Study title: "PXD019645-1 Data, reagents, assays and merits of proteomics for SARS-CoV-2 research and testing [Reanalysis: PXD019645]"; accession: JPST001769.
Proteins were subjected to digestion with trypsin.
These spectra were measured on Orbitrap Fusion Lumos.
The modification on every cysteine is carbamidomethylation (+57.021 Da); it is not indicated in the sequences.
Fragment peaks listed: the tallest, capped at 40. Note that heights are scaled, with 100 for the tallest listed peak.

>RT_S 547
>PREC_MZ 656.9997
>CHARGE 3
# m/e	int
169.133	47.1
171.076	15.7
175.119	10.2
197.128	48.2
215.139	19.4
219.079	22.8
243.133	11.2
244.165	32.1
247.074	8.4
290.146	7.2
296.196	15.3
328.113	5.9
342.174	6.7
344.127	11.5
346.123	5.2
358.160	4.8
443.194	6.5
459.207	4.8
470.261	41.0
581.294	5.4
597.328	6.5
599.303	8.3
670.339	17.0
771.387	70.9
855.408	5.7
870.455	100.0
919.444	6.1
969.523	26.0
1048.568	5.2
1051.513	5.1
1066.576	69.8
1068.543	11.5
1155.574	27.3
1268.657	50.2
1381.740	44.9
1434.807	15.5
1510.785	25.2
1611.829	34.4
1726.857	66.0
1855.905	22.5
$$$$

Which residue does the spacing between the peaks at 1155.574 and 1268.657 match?
Difference 113.083, in line with leucine or isoleucine (L/I) (residue mass 113.084).

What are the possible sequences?
IEDTEIISPVAERPEDR
Assignment confidence: 99%

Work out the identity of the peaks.
y(1) = 175.12, y(2) = 290.15, y(9) = 1068.54, y(10) = 1155.57, y(11) = 1268.66, y(12) = 1381.74, y(13) = 1510.79, y(14) = 1611.83, y(15) = 1726.86, y(16) = 1855.91, b(2) = 243.13, b(3) = 358.16, b(4) = 459.21, y(9)-NH3 = 1051.51, y(16)-H2O++ = 919.44, a(2) = 215.14, internal EDT-H2O = 328.11, internal EDT = 346.12

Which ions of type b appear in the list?
b2, b3 and b4.

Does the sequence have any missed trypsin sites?
Missed cleavages: none.